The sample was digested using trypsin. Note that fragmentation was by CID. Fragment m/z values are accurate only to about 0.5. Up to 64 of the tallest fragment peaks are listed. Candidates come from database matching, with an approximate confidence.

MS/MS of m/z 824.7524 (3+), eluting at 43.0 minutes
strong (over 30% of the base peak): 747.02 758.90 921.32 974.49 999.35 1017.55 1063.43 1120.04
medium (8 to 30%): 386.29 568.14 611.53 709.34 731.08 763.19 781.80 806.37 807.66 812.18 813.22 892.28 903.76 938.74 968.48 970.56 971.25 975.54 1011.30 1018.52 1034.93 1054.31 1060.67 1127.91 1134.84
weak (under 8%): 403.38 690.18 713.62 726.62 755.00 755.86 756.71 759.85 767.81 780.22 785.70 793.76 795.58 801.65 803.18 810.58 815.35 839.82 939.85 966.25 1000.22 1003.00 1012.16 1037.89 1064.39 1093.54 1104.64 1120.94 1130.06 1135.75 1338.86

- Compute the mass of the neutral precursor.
  2471.235 Da. Working: subtract the proton mass 1.00728 from the m/z, then multiply by 3.

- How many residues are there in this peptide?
  22 residues in total.

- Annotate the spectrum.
  611.53 = y5, 726.62 = y6 +D, 938.74 = y8 +IV, 1037.89 = y9 +V, 1134.84 = y10 +P, 568.14 = y10^2+, 713.62 = y12^2+ +YQ, 839.82 = y14^2+ +DH, 921.32 = y15^2+ +Y, 970.56 = y16^2+ +V, 999.35 = y17^2+ +G, 1034.93 = y18^2+ +A, 1063.43 = y19^2+ +G, 1120.04 = y20^2+ +L, 747.02 = y20^3+, 795.58 = b8, 1338.86 = b12, 807.66 = y7-H2O, 1054.31 = y19-H2O^2+, 758.90 = b14-H2O^2+, 939.85 = y8 isotope, 1135.75 = y10 isotope

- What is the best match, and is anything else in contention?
  SFLGAGVYDHYQPVIVDHVISR (confident, 99%)

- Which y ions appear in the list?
  y5, y6, y8, y9, y10, y12, y14, y15, y16, y17, y18, y19 and y20.

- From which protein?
  Probable glycine dehydrogenase (decarboxylating) subunit 1 (gcvPA, P54376), residues 72 to 93.